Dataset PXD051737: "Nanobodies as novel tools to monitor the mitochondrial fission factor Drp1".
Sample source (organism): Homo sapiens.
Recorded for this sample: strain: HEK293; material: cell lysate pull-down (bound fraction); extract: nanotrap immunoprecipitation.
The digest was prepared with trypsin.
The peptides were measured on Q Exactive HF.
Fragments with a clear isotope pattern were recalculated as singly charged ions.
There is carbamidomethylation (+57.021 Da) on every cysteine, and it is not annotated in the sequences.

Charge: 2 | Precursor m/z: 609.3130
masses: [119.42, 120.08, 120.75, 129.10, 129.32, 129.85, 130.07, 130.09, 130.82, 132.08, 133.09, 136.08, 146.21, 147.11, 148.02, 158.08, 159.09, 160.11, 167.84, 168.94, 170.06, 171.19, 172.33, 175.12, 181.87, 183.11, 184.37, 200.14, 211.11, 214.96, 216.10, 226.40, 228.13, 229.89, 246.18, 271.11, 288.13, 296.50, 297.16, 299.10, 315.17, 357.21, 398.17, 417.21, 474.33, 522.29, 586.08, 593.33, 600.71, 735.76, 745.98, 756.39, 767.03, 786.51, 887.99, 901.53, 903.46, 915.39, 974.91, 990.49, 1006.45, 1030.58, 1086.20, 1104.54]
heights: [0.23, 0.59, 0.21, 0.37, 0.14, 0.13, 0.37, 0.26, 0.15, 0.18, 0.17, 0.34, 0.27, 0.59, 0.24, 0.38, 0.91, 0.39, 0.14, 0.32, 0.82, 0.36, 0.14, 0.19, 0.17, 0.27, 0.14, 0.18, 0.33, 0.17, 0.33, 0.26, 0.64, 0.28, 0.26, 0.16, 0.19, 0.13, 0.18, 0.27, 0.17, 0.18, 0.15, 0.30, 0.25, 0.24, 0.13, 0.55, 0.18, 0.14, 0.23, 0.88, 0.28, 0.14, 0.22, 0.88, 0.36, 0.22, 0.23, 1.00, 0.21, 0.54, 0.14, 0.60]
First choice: INSFYAFEVK, probability 0.99
Modified residues: none
Molecular formula: C59H84N12O16
Theoretical neutral mass: 1216.6128 Da
Error: -1.1 ppm
Backbone bonds with an ion: 8 of 9
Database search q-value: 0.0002
Source protein: Probable glutathione peroxidase 8 (GPX8, Q8TED1)
Taxon: Homo sapiens
Neutral mass: 1216.611 Da
Residues whose order the peaks leave open: F7-E8
Annotated peaks: F immonium = 120.08; y1-H2O = 129.10; y1-NH3 = 130.09; Y immonium = 136.08; y1 = 147.11; a2 = 200.14; b2-NH3 = 211.11; b2 = 228.13; y2 = 246.18; b3-H2O = 297.16; b3 = 315.17; y3-H2O = 357.21; int. SFY = 398.17; y4 = 522.29; y5 = 593.33; y6 = 756.39; y7 = 903.46; y8 = 990.49; y9 = 1104.54